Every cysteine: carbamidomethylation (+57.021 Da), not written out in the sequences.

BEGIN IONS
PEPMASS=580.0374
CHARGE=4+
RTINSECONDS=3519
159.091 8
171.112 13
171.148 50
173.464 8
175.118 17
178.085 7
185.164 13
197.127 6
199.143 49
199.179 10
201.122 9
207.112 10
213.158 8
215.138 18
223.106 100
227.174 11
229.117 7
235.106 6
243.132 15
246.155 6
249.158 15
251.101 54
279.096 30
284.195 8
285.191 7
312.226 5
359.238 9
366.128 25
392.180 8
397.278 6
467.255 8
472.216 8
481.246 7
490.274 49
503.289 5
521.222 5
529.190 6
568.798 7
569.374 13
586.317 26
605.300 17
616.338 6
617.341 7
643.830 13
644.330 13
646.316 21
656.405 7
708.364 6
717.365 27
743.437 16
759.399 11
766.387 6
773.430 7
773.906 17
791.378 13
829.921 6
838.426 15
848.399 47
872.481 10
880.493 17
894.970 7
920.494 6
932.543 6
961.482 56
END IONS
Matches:
* SYDYIEIFDGPHHSSPLIAR, 0.99
Modifications: none | Chemical formula: C106H153N27O32 | Intensity explained: 40% | Measured neutral mass: 2316.120 Da
Peak labels:
| m/z | ion |
|---|---|
| 175.118 | y(1) |
| 246.155 | y(2) |
| 359.238 | y(3) |
| 569.374 | y(5) |
| 285.191 | y(5)++ |
| 656.405 | y(6) |
| 743.437 | y(7) |
| 880.493 | y(8) |
| 586.317 | y(11)++ |
| 643.830 | y(12)++ |
| 717.365 | y(13)++ |
| 773.906 | y(14)++ |
| 838.426 | y(15)++ |
| 894.970 | y(16)++ |
| 251.101 | b(2) |
| 366.128 | b(3) |
| 529.190 | b(4) |
| 708.364 | y(13)-H2O++ |
| 223.106 | a(2) |
| 392.180 | int. DYI |
| 521.222 | int. DYIE |
| 644.330 | y(12)++ isotope |

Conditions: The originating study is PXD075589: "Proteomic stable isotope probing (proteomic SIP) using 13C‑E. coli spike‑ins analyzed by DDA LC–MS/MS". Sample details: organism: mouse gut microbiome with Escherichia coli spike-in; material: feces peptides spiked with E. coli peptides; treatment: 13C-labeled E. coli peptide spike-in; dose: 50 atom% 13C. Peptides were generated by digestion with trypsin. The mass spectrometer used was Orbitrap Fusion, with HCD as the fragmentation method.